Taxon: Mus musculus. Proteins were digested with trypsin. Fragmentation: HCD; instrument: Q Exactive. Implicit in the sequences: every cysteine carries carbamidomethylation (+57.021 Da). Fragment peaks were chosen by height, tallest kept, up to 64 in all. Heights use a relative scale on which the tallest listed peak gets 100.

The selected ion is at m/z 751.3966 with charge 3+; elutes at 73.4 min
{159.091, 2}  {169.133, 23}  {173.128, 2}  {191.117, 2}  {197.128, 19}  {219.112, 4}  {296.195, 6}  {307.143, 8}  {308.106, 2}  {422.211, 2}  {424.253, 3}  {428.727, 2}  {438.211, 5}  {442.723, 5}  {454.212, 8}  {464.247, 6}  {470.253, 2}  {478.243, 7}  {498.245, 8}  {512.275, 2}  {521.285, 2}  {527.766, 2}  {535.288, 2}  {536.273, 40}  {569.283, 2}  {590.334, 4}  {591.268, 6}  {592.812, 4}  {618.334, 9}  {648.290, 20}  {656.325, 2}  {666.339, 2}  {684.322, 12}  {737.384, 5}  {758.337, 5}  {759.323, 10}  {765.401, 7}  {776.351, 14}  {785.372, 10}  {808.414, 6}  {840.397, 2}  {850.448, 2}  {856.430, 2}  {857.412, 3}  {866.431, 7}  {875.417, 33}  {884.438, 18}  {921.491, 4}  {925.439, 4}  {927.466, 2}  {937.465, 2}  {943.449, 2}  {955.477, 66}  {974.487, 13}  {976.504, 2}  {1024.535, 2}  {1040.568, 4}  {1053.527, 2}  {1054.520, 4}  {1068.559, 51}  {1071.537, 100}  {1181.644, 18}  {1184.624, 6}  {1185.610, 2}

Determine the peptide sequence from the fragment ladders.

Precursor at m/z 751.3966 and 3+, hence neutral mass 2251.168 Da.

y fragments, read from the C-terminus, starting with one water and one proton (19.018):
y2 307.143: +288.125 = possibly C(+57.02) + K (order not shown)
y3 454.212: +147.069 = F
y4 591.268: +137.056 = H
y5 648.290: +57.022 = G
y6 776.351: +128.061 = Q
y7 875.417: +99.066 = V
y8 974.487: +99.070 = V
y9 1071.537: +97.050 = P
y10 1184.624: +113.087 = L/I
Intact peptide (MH+) less the final y ion: 1067.55 = an unread stretch

b series, N-terminal end first, starting from the mass of a proton (1.007):
b2 219.112: +218.105 = possibly A + F (order not shown)
b ion 498.245: +279.133 = an unread stretch
b ion 684.322: +186.077 = W
b ion 785.372: +101.050 = T
b ion 884.438: +99.066 = V
b ion 955.477: +71.039 = A
b ion 1068.559: +113.082 = L/I
b ion 1181.644: +113.085 = L/I

Partial sequence: {218.105}{279.133}WTVALLPVVQGHF{288.125}. Leu and Ile weigh the same, so both are written L.

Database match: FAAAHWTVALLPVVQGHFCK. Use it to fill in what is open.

218.105 = FA (calculated 218.106)
279.133 = AAH (calculated 279.133)
288.125 = C(cam)K (calculated 288.126)
Whole peptide: calculated 2251.172 Da, measured 2251.168.

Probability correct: 0.99
Marked peaks:
1071.537 y9
955.477 b9
1068.559 b10
536.273 y9(2+)
875.417 y7
169.133 int(PV-CO)
648.290 y5
197.128 int(PV)
1181.644 b11
884.438 b8
776.351 y6
974.487 y8
684.322 b6
785.372 b7
759.323 y6-NH3
618.334 int(PVVQGH)
498.245 b5
454.212 y3
307.143 y2
866.431 b8-H2O
478.243 b9(2+)
1184.624 y10
296.195 int(PVV)
591.268 y4
438.211 y7(2+)
442.723 b8(2+)
1040.568 a10
1054.520 y9-NH3
219.112 b2
592.812 y10(2+)
424.253 int(PVVQ)
159.091 Imm-W
937.465 b9-H2O
308.106 int(FC)
656.325 a6
470.253 a5
191.117 a2
422.211 int(VQGH)